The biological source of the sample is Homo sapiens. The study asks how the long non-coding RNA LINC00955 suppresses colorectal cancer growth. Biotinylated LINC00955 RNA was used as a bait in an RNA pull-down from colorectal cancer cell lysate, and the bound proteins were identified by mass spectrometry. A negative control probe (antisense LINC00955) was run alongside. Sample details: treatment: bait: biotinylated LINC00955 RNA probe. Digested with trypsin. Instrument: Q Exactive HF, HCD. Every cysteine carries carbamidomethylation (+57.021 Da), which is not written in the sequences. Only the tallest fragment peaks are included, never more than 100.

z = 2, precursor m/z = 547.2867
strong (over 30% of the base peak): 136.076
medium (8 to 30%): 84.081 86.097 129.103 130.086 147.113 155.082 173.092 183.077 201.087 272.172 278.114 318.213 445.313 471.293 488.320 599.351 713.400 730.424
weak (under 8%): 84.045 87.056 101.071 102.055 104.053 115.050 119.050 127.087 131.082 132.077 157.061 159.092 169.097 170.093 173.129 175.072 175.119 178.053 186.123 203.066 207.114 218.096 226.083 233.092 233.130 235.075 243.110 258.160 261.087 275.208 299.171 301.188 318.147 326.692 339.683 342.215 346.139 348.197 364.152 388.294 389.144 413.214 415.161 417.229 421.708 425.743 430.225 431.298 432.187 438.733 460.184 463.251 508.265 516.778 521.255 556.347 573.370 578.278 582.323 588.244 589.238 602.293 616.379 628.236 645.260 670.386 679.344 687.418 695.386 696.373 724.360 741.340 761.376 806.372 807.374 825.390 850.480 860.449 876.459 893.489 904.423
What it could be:
#1 EAYNQGLK(carb)K, probability 90%
PTMs: carbamylation on K8; Calculated monoisotopic mass: 1092.5564 Da; Mass error: +2.3 ppm; Matched intensity: 65%; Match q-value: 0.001; Protein: Pre-mRNA-processing factor 6 (PRPF6, O94906); Taxon: Homo sapiens; Precursor neutral mass: 1092.559 Da; Residues the ladder does not order: E1-A2
Fragment matches: 84.045 Imm-E-H2O; 84.081 Imm-K-NH3; 86.097 Imm-L/I; 87.056 Imm-N; 101.071 Imm-Q; 102.055 a1; 129.103 y1-H2O; 130.086 y1-NH3; 136.076 Imm-Y; 147.113 y1; 173.092 a2; 183.077 b2-H2O; 201.087 b2; 243.110 internal NQ; 278.114 internal YN; 299.171 internal QGL; 301.188 y2-NH3; 318.213 y2; 342.215 internal GLK(carb); 346.139 b3-H2O; 364.152 b3; 413.214 internal NQGL; 431.298 y3; 438.733 y7-NH3++; 460.184 b4-H2O; 471.293 y4-NH3; 488.320 y4; 588.244 b5-H2O; 599.351 y5-NH3; 616.379 y5; 645.260 b6-H2O; 713.400 y6-NH3; 730.424 y6; 876.459 y7-NH3; 893.489 y7